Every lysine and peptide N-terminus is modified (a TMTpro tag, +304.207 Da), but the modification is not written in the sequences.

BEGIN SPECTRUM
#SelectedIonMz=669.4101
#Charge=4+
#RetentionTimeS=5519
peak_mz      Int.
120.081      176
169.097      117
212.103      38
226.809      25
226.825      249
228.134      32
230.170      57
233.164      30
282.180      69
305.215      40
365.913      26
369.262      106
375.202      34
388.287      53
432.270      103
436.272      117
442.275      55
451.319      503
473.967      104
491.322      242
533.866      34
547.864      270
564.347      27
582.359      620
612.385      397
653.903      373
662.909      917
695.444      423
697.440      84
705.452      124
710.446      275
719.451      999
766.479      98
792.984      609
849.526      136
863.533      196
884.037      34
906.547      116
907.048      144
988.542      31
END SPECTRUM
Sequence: KPFIETLFLNPALMK (prob. 99%)
Mods: only the fixed ones | Precursor mass error: -0.0 ppm | Backbone bonds with an ion: 13 of 14 | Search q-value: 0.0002 | Residues the ladder does not order: P2-F3
Assigned peaks: y(1) (451.319), y(2) (582.359), y(3) (695.444), y(4) (766.479), y(5) (863.533), y(5)(2+) (432.270), b(1)(2+) (369.262), b(3)(2+) (491.322), b(4)(2+) (547.864), b(5)(2+) (612.385), b(6)(2+) (662.909), b(7)(2+) (719.451), b(8)(2+) (792.984), b(9)(2+) (849.526), b(10)(2+) (906.547), y(2)-H2O (564.347), b(6)-H2O(2+) (653.903), b(7)-H2O(2+) (710.446), internal-PA (169.097), internal-NP (212.103), internal-LN (228.134), internal-PAL (282.180), internal-FLN (375.202), immonium F (120.081), intact tag (305.215), b(10)(2+) isotope (907.048)

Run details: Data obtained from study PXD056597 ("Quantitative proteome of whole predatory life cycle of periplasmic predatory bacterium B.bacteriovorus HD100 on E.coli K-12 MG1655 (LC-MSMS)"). The sample is from Bdellovibrio bacteriovorus HD100. The sample: strain: HD100 and K-12 MG1655; material: cell pellet; genotype: wild type; medium: Ca/HEPES buffer. Proteins were digested with trypsin. MS instrument: Orbitrap Fusion Lumos.